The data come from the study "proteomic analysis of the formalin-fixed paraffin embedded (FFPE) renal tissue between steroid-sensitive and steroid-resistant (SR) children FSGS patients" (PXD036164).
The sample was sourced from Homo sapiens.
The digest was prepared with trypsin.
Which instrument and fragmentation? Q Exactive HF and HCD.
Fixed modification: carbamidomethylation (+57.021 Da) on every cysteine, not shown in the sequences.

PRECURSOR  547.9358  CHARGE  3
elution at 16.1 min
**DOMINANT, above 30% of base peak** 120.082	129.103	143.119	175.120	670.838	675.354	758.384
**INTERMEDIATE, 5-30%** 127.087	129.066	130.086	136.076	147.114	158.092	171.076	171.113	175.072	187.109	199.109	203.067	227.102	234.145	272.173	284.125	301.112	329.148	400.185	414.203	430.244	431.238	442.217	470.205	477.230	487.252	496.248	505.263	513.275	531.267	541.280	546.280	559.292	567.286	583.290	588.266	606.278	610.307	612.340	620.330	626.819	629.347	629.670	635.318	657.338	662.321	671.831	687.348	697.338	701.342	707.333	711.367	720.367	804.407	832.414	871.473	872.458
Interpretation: DSVASSSHIAQEASPR
Confidence: almost certain, 99%
Molecular formula: C66H108N22O27 | Calculated mass: 1640.7754 Da | Bond coverage: 10 of 15 | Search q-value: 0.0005 | Measured neutral mass: 1640.786 Da
Interpreted peaks:
y7 758.384
y13²⁺ 670.838
y1 175.120
y8 871.473
y12²⁺ 635.318
b3-H2O 284.125
internal AQEA 400.185
y6 687.348
y11-NH3²⁺ 583.290
internal AQE 329.148
b2 203.067
a2 175.072
y5 559.292
y4 430.244
y13-NH3²⁺ 662.321
y5-H2O 541.280
y2 272.173
y14-H2O²⁺ 711.367
y9-NH3²⁺ 496.248
y14²⁺ 720.367
y1-NH3 158.092